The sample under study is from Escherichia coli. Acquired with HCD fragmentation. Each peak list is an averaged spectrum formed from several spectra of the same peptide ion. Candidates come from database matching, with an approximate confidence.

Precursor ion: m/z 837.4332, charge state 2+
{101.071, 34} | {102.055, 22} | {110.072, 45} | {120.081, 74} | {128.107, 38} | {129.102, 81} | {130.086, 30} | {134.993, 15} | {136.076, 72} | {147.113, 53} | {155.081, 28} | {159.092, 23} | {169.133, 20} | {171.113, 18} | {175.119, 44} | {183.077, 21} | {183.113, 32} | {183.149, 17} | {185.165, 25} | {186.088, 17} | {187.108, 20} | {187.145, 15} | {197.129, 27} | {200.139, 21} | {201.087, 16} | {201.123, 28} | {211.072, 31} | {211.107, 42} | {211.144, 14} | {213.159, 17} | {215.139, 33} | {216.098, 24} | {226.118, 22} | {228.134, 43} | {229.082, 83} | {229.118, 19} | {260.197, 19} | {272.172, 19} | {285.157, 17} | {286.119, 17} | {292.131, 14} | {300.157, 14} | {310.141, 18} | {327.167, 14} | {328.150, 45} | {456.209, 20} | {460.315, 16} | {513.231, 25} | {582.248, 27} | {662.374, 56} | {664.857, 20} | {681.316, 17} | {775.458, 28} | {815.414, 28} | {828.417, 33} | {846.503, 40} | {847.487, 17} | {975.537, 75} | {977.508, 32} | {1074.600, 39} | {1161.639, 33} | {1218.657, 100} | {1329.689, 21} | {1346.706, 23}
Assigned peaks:
y1: 147.113
y2: 260.197
y4: 460.315
y6: 662.374
y7: 775.458
y8: 846.503
y9: 975.537
y10: 1074.600
y11: 1161.639
y12: 1218.657
y13: 1346.706
b2: 229.082
b3: 328.150
b4: 456.209
b5: 513.231
y1-H2O: 129.102
y1-NH3: 130.086
y13-NH3: 1329.689
y13-H2O++: 664.857
b2-H2O: 211.072
b3-H2O: 310.141
b6-H2O: 582.248
b7-H2O: 681.316
a2: 201.087
a3: 300.157
parent-H2O++: 828.417
int IS-H2O: 183.113
int QG: 186.088
int SV: 187.108
int VQ-CO: 200.139
int IS: 201.123
int VE-H2O: 211.107
int VQ: 228.134
int VE: 229.118
int VQG: 285.157
immonium Q: 101.071
immonium E: 102.055
Assignment: [Acetyl]-ADVQGSVEAISDSLLK 0.99
Modified residues: acetylation on the N-terminus | Intensity explained: 63% | Bonds covered: 12 of 15 | Protein's organism: Escherichia coli | Order taken from the database: A1-D2, S11-D12, S13-L14